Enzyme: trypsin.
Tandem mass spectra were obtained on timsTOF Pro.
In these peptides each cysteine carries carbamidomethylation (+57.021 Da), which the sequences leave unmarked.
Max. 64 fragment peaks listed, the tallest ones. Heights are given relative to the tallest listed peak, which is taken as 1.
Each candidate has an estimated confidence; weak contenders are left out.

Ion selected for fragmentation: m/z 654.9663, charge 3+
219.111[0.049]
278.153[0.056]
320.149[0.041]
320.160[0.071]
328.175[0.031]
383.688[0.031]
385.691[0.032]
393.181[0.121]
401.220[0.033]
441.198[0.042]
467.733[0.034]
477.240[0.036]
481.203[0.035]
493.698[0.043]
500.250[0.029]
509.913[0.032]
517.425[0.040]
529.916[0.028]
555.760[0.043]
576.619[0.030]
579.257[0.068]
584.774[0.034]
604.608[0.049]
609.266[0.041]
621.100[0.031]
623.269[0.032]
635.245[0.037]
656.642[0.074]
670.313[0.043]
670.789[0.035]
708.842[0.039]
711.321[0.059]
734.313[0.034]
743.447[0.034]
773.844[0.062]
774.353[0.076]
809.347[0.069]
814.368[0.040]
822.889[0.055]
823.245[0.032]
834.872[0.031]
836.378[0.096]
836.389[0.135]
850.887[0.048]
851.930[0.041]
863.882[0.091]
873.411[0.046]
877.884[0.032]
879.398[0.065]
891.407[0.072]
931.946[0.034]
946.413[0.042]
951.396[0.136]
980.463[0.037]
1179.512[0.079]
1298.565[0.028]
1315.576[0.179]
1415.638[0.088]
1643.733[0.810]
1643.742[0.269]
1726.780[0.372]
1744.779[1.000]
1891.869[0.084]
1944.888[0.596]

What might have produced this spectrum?
AFTPMVHDLDAWWDMK, 0.99

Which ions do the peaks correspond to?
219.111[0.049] [b2]
278.153[0.056] [y2]
320.149[0.041] [unknown]
320.160[0.071] [b3]
328.175[0.031] [unknown]
383.688[0.031] [b7-H2O²⁺]
385.691[0.032] [unknown]
393.181[0.121] [y3]
401.220[0.033] [unknown]
441.198[0.042] [b8-H2O²⁺]
467.733[0.034] [unknown]
477.240[0.036] [unknown]
481.203[0.035] [int(HDLD)]
493.698[0.043] [unknown]
500.250[0.029] [unknown]
509.913[0.032] [unknown]
517.425[0.040] [unknown]
529.916[0.028] [unknown]
555.760[0.043] [unknown]
576.619[0.030] [unknown]
579.257[0.068] [y4]
584.774[0.034] [unknown]
604.608[0.049] [unknown]
609.266[0.041] [unknown]
621.100[0.031] [unknown]
623.269[0.032] [unknown]
635.245[0.037] [unknown]
656.642[0.074] [unknown]
670.313[0.043] [unknown]
670.789[0.035] [unknown]
708.842[0.039] [unknown]
711.321[0.059] [unknown]
734.313[0.034] [unknown]
743.447[0.034] [unknown]
773.844[0.062] [y12²⁺]
774.353[0.076] [unknown]
809.347[0.069] [unknown]
814.368[0.040] [unknown]
822.889[0.055] [unknown]
823.245[0.032] [unknown]
834.872[0.031] [unknown]
836.378[0.096] [y6]
836.389[0.135] [unknown]
850.887[0.048] [unknown]
851.930[0.041] [unknown]
863.882[0.091] [y14-H2O²⁺]
873.411[0.046] [unknown]
877.884[0.032] [unknown]
879.398[0.065] [unknown]
891.407[0.072] [unknown]
931.946[0.034] [unknown]
946.413[0.042] [unknown]
951.396[0.136] [y7]
980.463[0.037] [unknown]
1179.512[0.079] [y9]
1298.565[0.028] [y10-H2O]
1315.576[0.179] [unknown]
1415.638[0.088] [y11]
1643.733[0.810] [y13]
1643.742[0.269] [unknown]
1726.780[0.372] [y14-H2O]
1744.779[1.000] [y14]
1891.869[0.084] [y15]
1944.888[0.596] [unknown]

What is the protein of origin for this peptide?
Quinol cytochrome oxidase polypeptide I (qoxB, A0A0H3C8Y3), residues 561 to 576.

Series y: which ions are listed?
y2, y3, y4, y6, y7, y9, y11, y12, y13, y14 and y15.

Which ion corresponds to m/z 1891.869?
It is y15 at m/z 1891.869: the last 15 residues (FTPMVHDLDAWWDMK), charge 1+.